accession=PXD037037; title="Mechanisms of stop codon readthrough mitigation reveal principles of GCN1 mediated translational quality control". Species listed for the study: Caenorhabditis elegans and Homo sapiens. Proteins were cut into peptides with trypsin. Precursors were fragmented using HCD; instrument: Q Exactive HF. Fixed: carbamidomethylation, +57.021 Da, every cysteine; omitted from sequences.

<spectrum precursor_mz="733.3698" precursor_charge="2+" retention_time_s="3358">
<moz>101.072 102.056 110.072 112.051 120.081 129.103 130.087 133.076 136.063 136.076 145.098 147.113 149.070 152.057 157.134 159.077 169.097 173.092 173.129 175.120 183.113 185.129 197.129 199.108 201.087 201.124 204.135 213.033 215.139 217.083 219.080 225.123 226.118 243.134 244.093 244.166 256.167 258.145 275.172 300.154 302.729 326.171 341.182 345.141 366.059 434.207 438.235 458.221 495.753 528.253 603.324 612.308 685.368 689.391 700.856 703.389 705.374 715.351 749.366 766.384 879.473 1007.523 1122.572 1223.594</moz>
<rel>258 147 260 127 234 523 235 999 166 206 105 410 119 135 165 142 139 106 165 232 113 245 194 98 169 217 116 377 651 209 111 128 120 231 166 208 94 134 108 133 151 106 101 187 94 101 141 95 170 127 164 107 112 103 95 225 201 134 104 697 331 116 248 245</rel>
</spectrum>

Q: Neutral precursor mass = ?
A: From (m/z − 1.00728) × 2 we get 1464.725 Da.

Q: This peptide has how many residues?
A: Number of residues: 12.

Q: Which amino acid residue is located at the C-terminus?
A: Lysine, i.e. K.

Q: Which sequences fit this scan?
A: ELTDQIYNEGRK
Chance of being right: 0.99

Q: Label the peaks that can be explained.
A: imm. Q (101.072); a1 (102.056); y1-H2O (129.103); y1-NH3 (130.087); imm. Y (136.076); y1 (147.113); a2 (215.139); b2-H2O (225.123); b2 (243.134); b3-H2O (326.171); int. TDQ (345.141); y8-NH3++ (495.753); y5 (603.324); y10++ (612.308); y6-NH3 (749.366); y6 (766.384); y7 (879.473); y8 (1007.523); y9 (1122.572); y10 (1223.594)

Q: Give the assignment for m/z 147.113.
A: The peak at m/z 147.113 is y1: the last residue (K), charge 1+.

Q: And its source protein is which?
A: ATP-dependent RNA helicase glh-2 (glh-2, Q966L9, Caenorhabditis elegans), residues 640 to 651.

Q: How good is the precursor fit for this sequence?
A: The calculated value is m/z 733.3677, and the resulting error is +2.8 ppm.